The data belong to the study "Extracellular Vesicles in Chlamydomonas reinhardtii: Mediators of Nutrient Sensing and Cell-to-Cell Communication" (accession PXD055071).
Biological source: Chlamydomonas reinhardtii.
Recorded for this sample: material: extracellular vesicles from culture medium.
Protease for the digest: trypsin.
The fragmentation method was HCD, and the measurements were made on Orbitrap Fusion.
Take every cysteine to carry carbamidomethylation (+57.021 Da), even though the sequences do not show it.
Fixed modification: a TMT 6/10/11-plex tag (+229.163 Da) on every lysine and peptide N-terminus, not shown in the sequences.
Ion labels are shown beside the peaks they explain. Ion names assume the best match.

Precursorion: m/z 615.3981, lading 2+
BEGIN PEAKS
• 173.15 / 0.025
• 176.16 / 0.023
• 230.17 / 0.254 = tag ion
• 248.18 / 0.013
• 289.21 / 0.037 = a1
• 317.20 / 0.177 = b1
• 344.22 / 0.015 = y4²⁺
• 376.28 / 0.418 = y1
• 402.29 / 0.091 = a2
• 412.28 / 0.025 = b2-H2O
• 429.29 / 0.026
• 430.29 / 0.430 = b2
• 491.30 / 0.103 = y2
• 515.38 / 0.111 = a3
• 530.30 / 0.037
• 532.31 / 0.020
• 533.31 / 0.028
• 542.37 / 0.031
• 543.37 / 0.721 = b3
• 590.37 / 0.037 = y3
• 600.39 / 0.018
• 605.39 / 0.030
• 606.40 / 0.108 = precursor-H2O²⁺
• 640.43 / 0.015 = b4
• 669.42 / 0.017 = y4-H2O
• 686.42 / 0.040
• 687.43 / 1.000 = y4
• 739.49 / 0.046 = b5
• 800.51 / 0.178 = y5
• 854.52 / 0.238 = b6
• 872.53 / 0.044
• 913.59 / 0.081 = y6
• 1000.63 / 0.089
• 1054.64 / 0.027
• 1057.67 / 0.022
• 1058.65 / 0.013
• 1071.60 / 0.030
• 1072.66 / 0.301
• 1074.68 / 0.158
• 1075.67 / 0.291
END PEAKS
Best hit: SLLPVDK
ID confidence: almost certain, 99%
Close rivals: none
Chemical formula: C51[13C]8H102N10[15N]2O15
Calculated monoisotopic mass: 1228.7797 Da
Precursor mass error: +1.6 ppm
Intensity explained: 76%
Bond coverage: 6 of 6
From protein: Clathrin heavy chain (CHLRE_02g101400v5, A0A2K3E2B8)
Precursor neutral mass: 1228.782 Da